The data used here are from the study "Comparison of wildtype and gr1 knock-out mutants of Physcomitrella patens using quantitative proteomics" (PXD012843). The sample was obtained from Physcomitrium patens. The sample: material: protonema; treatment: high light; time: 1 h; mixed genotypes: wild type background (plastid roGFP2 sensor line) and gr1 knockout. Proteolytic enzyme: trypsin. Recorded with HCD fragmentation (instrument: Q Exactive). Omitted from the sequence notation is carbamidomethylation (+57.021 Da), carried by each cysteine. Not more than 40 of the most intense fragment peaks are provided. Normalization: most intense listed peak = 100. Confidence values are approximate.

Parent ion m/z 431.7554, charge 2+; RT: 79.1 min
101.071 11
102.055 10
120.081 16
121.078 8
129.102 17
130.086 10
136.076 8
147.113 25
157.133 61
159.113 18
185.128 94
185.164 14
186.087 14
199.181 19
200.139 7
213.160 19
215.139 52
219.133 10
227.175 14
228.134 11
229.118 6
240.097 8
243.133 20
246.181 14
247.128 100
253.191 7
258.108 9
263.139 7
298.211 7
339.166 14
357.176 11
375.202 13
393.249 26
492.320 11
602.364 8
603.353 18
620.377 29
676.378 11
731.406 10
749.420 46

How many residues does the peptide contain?
Peptide length = 7 residues.

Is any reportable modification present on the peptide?
None.

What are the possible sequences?
IEQVFVK [high, 99%]

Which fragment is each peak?
147.113 y1, 246.181 y2, 393.249 y3, 492.320 y4, 620.377 y5, 749.420 y6, 243.133 b2, 129.102 y1-H2O, 130.086 y1-NH3, 603.353 y5-NH3, 731.406 y6-H2O, 215.139 a2, 339.166 internal-EQV-H2O, 357.176 internal-EQV, 375.202 internal-QVF, 101.071 imm. Q, 102.055 imm. E, 120.081 imm. F